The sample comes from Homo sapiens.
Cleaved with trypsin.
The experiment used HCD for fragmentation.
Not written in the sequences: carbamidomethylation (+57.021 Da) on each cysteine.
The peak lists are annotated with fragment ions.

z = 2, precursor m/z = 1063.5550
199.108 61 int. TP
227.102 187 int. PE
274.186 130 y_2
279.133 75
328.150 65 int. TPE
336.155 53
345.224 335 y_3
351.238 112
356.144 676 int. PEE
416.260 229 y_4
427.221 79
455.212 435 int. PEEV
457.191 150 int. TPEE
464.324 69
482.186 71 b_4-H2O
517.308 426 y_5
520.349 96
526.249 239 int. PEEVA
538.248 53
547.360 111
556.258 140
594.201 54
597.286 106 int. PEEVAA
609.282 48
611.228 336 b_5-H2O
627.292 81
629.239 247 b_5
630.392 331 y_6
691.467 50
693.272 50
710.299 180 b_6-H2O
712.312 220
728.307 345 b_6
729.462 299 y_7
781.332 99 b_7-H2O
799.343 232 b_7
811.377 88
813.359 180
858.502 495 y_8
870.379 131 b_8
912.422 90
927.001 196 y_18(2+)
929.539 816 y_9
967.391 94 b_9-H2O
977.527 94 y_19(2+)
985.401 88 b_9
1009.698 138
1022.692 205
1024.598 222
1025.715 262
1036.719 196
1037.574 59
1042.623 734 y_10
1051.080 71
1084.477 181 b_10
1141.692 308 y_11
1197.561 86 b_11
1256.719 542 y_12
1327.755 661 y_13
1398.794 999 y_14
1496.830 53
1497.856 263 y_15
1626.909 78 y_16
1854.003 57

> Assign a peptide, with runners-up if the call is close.
(carb)-ETPEEVAADVLAEVITAAVR (secure)

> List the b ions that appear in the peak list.
b5, b6, b7, b8, b9, b10 and b11.

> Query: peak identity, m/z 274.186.
The m/z 274.186 peak is y_2, meaning the last 2 residues (VR), charge 1+.

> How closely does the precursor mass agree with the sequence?
The error is +2.4 ppm relative to the theoretical m/z of 1063.5524.